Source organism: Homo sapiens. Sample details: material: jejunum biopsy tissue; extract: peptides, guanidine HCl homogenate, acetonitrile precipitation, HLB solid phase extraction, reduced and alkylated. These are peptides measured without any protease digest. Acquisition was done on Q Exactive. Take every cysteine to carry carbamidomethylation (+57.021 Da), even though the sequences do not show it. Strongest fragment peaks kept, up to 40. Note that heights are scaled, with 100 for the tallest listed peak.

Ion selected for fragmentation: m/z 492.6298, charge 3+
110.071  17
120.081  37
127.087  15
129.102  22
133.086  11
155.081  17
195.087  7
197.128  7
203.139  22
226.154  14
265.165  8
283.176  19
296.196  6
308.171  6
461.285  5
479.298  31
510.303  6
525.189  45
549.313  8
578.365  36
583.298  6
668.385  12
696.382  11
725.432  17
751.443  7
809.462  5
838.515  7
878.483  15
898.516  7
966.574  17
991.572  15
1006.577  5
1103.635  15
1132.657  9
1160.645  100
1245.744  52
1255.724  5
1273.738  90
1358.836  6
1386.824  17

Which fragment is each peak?
110.071 (immonium H), 120.081 (immonium F), 127.087 (a2+), 133.086 (b3-H2O++), 155.081 (b2+), 195.087 (int. HG), 197.128 (int. PV), 203.139 (y2+), 226.154 (int. PK), 265.165 (b3-H2O+), 283.176 (b3+), 296.196 (int. PVV), 308.171 (int. HGL), 461.285 (b5-H2O+), 479.298 (b5+), 510.303 (y5+), 578.365 (b6+), 725.432 (b7+), 751.443 (y7+), 838.515 (b8+), 898.516 (y8+), 966.574 (b9+), 1103.635 (b10+), 1245.744 (a12+), 1255.724 (b12-H2O+), 1273.738 (b12+), 1358.836 (a13+), 1386.824 (b13+)

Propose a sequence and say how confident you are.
{"GPKPVVFLQHGLLA": "near certain"}

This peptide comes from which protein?
Lysosomal acid lipase/cholesteryl ester hydrolase (LIPA, P38571), residues 77 to 90.

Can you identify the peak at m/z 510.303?
m/z 510.303 is labelled y5+, which refers to the last 5 residues (HGLLA), charge 1+.

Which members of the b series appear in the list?
b2, b3, b5, b6, b7, b8, b9, b10, b12 and b13.